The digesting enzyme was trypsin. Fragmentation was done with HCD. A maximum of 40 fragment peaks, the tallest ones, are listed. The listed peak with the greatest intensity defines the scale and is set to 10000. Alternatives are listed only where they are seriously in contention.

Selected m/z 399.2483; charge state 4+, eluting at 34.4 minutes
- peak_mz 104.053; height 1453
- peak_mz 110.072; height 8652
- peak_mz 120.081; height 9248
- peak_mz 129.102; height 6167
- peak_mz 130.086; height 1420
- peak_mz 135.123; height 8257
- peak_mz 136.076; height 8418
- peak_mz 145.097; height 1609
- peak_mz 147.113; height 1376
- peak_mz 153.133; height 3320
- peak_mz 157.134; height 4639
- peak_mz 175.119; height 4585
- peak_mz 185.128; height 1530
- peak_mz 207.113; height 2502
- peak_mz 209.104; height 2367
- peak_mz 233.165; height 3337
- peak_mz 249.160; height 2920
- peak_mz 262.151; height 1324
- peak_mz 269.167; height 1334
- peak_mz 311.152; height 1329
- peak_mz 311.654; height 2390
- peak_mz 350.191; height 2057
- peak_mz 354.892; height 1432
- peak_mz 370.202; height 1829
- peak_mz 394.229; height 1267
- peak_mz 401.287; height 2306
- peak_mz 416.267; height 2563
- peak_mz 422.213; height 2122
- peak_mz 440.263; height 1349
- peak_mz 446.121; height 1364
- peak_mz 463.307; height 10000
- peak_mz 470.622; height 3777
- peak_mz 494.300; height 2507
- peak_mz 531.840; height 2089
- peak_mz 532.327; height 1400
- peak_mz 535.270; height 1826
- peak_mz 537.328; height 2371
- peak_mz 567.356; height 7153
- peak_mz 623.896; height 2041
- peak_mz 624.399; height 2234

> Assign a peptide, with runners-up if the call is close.
* LAYIAHPKLGKRAR (confidence 99%)

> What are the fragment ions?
[(175.119, "y1"), (463.307, "y8²⁺"), (531.840, "y9²⁺"), (354.892, "y9³⁺"), (567.356, "y10²⁺"), (623.896, "y11²⁺"), (416.267, "y11³⁺"), (470.622, "y12³⁺"), (494.300, "y13³⁺"), (185.128, "b2"), (157.134, "a2"), (209.104, "internal-AH"), (110.072, "imm. H"), (136.076, "imm. Y"), (624.399, "y11²⁺ iso1")]

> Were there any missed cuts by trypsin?
3, namely after K8, K11 and R12.

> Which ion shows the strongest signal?
m/z 463.307 is labelled y8²⁺, which refers to the last 8 residues (PKLGKRAR), charge 2+.

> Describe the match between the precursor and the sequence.
By calculation the m/z is 399.2480, which means an error of +0.9 ppm.